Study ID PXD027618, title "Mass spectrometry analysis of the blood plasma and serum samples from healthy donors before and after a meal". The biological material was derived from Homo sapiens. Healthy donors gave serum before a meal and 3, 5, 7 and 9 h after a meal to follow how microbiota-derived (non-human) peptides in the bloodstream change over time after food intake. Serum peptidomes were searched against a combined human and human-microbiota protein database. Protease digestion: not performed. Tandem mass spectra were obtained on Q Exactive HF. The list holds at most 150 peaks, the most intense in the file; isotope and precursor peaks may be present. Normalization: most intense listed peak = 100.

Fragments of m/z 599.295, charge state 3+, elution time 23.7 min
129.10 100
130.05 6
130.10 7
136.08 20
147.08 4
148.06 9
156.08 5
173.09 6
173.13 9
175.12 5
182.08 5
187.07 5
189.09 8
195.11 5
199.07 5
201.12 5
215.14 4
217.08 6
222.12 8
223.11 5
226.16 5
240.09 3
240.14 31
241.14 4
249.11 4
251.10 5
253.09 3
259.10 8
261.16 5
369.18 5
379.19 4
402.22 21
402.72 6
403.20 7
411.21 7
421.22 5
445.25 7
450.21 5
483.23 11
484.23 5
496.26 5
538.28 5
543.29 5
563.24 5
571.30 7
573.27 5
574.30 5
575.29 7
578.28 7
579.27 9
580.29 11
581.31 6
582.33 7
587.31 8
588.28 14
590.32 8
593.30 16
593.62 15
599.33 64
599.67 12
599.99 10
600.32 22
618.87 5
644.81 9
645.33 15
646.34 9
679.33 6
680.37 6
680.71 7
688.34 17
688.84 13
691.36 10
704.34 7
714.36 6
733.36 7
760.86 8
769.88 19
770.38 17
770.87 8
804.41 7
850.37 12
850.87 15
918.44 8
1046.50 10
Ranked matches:
1. EKYSLEQDIREKEE, firm
Mods: none; Elemental formula: C76H122N20O30; Monoisotopic mass: 1794.8636 Da; Explained intensity: 33%; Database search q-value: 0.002; Species: Homo sapiens; Measured neutral mass: 1794.863 Da; Stretches of unproven order: E1-K2, I9-E13
Explained peaks: 240.14 [b2-H2O], 402.22 [y6^2+], 136.08 [imm Y], 769.88 [y12^2+], 770.38 [y12^2+ isotope], 688.34 [y11^2+], 593.30 [precursor-H2O^3+], 593.62 [precursor-NH3^3+], 588.28 [y9^2+], 688.84 [y11^2+ isotope], 1046.50 [y8], 148.06 [y1], 579.27 [y9-H2O^2+], 644.81 [y10^2+], 918.44 [y7], 760.86 [y12-H2O^2+], 259.10 [y2-H2O], 403.20 [b3-H2O], 402.72 [y6^2+ isotope], 679.33 [y11-H2O^2+], 130.05 [y1-H2O], 543.29 [internal REKE], 241.14 [b2-H2O isotope]